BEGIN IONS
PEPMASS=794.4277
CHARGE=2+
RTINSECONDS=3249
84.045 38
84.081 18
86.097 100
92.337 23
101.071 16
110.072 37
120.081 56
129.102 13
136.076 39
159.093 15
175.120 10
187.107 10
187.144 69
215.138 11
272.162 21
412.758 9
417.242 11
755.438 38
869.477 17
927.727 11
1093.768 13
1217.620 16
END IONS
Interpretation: TIGVSNFNPLQIER, almost certain, 99%
Modified residues: none | Elemental formula: C70H114N20O22 | Monoisotopic mass: 1586.8417 Da | Error: -0.5 ppm | Explained intensity: 70% | Protein match: Aldo-keto reductase family 1 member B1 (Akr1b1, P45376) | Stretches of unproven order: T1-I2, S5-F7, P9-Q11, I12-E13
Peak annotations: y1+ = 175.12 | y3+ = 417.24 | y6+ = 755.44 | y7+ = 869.48 | y10+ = 1217.62 | b2+ = 215.14 | b3+ = 272.16 | a2+ = 187.14 | int VS = 187.11 | immonium E-H2O = 84.05 | immonium L/I = 86.10 | immonium Q = 101.07 | immonium F = 120.08

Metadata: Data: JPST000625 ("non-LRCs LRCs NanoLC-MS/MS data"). Sample organism: Mus musculus. Sample conditions: material: neural progenitor cells (CD133+CD24–), lateral ganglionic eminence; genotype: Tet-on H2B-GFP transgenic; treatment: doxycycline pulse at E9.5; time: embryonic day 17.5. Cleaved with trypsin. Run on Q Exactive.